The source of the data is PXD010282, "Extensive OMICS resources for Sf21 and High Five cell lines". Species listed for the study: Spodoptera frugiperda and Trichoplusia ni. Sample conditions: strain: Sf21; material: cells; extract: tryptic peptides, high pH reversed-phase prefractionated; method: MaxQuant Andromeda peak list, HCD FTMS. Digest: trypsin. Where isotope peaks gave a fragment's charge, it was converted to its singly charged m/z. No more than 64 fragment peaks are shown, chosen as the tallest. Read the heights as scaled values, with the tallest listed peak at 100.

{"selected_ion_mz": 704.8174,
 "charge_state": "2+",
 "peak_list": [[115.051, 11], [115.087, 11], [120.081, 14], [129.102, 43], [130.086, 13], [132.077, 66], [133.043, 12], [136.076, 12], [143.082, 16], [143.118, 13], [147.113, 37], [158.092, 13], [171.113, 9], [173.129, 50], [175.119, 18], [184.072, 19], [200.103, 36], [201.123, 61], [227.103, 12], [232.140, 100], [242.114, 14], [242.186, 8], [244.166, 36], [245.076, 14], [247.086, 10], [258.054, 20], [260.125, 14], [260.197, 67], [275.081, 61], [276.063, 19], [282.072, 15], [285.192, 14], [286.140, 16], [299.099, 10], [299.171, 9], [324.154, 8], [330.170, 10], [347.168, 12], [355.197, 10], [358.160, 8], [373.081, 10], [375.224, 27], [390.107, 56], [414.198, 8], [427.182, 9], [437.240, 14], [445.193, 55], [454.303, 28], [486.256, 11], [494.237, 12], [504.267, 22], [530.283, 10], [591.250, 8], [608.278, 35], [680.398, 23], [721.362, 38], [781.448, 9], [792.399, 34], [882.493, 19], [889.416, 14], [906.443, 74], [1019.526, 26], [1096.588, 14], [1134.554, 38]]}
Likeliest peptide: NC(+57.02)DINALNFDGR (prob. 99%)
Mods: carbamidomethylation on C2
Formula: C57H89N19O21S
Precursor mass error: +0.1 ppm
Cleavages seen: 10 of 11
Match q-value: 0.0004
Fragment annotation:
y1	175.12
y2	232.14
y3	347.17
y4	494.24
y5	608.28
y6	721.36
y7	792.40
y8	906.44
y9	1019.53
y10	1134.55
b2	275.08
b3	390.11
y1-NH3	158.09
y5-NH3	591.25
y8-NH3	889.42
b2-NH3	258.05
b3-NH3	373.08
a2	247.09
internal INA	299.17
internal DINA	414.20
imm. F	120.08
imm. C(cam)	133.04